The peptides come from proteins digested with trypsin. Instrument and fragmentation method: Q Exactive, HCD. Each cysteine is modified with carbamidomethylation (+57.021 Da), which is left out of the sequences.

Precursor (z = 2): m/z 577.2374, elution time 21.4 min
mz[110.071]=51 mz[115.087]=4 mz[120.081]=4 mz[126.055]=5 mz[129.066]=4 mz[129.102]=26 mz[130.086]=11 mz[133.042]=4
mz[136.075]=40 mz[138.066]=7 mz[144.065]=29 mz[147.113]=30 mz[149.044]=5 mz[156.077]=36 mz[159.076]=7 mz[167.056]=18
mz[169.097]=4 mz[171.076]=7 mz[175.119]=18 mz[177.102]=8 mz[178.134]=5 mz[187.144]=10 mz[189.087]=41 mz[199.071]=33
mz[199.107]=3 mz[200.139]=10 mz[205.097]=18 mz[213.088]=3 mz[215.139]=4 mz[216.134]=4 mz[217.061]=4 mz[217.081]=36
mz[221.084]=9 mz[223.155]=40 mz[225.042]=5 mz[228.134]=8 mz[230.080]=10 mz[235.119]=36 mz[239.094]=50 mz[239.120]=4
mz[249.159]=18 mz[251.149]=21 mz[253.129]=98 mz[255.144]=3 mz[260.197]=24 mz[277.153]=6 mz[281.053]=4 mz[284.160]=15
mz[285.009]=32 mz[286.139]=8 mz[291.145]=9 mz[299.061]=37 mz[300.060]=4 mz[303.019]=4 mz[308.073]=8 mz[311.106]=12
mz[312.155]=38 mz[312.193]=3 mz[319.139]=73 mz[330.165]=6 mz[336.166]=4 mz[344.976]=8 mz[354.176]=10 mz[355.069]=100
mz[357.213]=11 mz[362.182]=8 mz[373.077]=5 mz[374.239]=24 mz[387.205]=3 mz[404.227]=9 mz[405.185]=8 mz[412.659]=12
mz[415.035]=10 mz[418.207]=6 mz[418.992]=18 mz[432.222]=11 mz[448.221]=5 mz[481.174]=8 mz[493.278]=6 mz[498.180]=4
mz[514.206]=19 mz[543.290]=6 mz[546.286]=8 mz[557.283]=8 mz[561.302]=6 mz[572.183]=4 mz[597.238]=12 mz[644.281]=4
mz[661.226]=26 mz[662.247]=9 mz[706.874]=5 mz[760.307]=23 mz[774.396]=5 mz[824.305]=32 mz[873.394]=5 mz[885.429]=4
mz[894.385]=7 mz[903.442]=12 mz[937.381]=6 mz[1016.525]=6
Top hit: DTLYM(ox)CTPH
Match confidence: confident, 99%
Cleavages seen: 6 of 8; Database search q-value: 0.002
Fragment annotation:
Imm-H: 110.07
Imm-C(cam): 133.04
Imm-Y: 136.08
y1-H2O: 138.07
y1: 156.08
a2: 189.09
b2-H2O: 199.07
b2: 217.08
y2-H2O: 235.12
y2: 253.13
b3-H2O: 312.16
b3: 330.17
y3-H2O: 336.17
y3: 354.18
y6 2+: 412.66
y4: 514.21
internal-YM(ox)CT: 572.18
y6-CH4SO: 760.31
y6: 824.31
y7-CH4SO: 873.39
y7: 937.38